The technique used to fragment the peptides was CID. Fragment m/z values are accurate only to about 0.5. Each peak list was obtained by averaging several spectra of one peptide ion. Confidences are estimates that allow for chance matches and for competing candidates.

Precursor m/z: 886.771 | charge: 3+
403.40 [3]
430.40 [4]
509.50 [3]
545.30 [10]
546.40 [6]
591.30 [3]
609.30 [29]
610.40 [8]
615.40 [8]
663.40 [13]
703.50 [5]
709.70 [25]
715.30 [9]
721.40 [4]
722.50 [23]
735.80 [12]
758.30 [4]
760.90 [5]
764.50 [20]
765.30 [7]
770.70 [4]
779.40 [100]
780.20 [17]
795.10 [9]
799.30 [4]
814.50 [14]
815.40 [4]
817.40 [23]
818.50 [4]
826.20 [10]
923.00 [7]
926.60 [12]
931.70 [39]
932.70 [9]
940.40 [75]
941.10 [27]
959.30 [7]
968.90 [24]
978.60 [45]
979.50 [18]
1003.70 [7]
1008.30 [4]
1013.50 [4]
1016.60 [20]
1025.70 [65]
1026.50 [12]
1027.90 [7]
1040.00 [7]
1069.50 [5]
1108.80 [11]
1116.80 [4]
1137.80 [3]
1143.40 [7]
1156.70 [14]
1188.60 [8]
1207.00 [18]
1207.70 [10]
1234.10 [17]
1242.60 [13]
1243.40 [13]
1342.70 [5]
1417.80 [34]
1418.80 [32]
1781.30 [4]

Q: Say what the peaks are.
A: y5+ (609.30) | y6+ (722.50) | y7+ (779.40) | y10+ (1188.60) | y13++ (715.30) | b11++ (615.40) | b12+ (1342.70) | b14++ (735.80) | b15++ (817.40) | b17++ (940.40) | b18++ (968.90) | b21++ (1156.70) | b22++ (1207.00) | y5-H2O+ (591.30) | b5-H2O+ (509.50) | b17-H2O++ (931.70) | b19-H2O++ (1016.60) | y9+ or b19++ (1025.70) | y5+ M+1 (610.40)

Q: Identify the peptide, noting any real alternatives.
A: RPVSSNSWLDSIGAYFVGIDM[Oxidation]TAR
P(correct): 0.99

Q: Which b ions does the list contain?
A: b11, b12, b14, b15, b17, b18, b21 and b22.

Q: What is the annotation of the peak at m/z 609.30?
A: mz=609.30; ion=y5+; description=the last 5 residues (DMTAR), charge 1+

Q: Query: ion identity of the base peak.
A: Ion y7+ is the peak at m/z 779.40: the last 7 residues (GIDMTAR), charge 1+.